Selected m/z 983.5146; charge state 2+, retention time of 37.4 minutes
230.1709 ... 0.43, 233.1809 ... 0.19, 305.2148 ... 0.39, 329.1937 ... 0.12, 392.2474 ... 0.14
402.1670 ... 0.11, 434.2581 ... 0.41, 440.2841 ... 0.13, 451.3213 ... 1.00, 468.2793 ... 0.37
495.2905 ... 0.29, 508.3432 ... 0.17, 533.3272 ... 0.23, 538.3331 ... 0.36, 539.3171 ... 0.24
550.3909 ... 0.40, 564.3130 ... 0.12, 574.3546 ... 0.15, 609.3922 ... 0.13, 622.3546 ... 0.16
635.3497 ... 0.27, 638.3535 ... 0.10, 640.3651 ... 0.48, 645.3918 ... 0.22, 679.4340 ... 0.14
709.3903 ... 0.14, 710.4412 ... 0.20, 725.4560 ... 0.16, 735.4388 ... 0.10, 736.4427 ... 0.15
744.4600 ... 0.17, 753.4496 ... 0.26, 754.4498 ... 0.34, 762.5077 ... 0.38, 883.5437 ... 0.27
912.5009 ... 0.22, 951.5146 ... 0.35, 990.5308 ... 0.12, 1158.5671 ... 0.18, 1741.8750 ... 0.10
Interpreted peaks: 451.3213 -> y1, 508.3432 -> y2, 609.3922 -> y3, 710.4412 -> y4, 912.5009 -> y6, 1158.5671 -> y8, 392.2474 -> b1, 638.3535 -> b3, 709.3903 -> b4, 574.3546 -> b3-CH4SO, 645.3918 -> b4-CH4SO, 744.4600 -> b5-CH4SO, 990.5308 -> b7-CH4SO, 951.5146 -> precursor-CH4SO(2+), 305.2148 -> tag ion
Rank 1: [+304.2071]-SM[+15.9949]VAVMDSDTTGK[+304.2071] (very high)
PTMs: a TMTpro tag on the N-terminus, oxidation on M2 and a TMTpro tag on K13 | Chemical formula: C69[13C]14H142N16[15N]4O29S2 | Mass error: +5.2 ppm | Measured neutral mass: 1965.015 Da

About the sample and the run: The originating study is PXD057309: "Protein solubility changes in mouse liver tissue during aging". Organism(s): Mus musculus. Enzyme: trypsin. Measured on Orbitrap Exploris 480 (HCD).